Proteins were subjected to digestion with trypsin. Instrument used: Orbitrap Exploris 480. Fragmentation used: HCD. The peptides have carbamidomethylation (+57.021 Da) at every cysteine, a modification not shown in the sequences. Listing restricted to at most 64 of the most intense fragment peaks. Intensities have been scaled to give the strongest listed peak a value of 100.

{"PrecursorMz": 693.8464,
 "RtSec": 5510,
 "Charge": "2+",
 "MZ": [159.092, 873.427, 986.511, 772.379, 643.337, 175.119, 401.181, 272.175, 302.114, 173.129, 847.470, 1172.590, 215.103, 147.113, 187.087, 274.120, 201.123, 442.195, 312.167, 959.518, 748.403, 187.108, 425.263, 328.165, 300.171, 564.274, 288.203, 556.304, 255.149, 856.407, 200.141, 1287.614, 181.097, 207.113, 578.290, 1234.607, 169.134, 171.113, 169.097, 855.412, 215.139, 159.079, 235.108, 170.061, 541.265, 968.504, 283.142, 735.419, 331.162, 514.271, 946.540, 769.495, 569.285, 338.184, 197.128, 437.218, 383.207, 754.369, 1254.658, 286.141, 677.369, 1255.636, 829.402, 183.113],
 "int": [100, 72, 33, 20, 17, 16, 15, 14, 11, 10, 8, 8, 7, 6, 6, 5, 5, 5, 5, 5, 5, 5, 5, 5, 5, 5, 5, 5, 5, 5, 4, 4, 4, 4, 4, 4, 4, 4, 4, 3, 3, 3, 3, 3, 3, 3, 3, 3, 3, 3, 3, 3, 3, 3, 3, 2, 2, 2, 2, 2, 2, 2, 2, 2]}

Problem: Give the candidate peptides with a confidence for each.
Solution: VDWLTESMHLR (confidence 99%)

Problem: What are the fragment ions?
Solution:
* 159.092 = imm. W
* 175.119 = y1
* 187.108 = a2
* 197.128 = internal LT-18
* 215.103 = b2
* 215.139 = internal LT
* 272.175 = internal WL-28
* 274.120 = internal DW-28
* 288.203 = y2
* 300.171 = internal WL
* 302.114 = internal DW
* 401.181 = b3
* 425.263 = y3
* 437.218 = y7(2+)
* 514.271 = b4
* 556.304 = y4
* 578.290 = y9-17(2+)
* 643.337 = y5
* 754.369 = y6-18
* 772.379 = y6
* 855.412 = y7-18
* 856.407 = y7-17
* 873.427 = y7
* 968.504 = y8-18
* 986.511 = y8
* 1172.590 = y9
* 1287.614 = y10

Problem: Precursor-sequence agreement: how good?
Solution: Theoretical m/z 693.8454; mass error +1.5 ppm.

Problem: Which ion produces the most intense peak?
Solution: You are looking at imm. W at m/z 159.092, which corresponds to the immonium ion of tryptophan.

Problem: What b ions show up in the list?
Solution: b2, b3 and b4.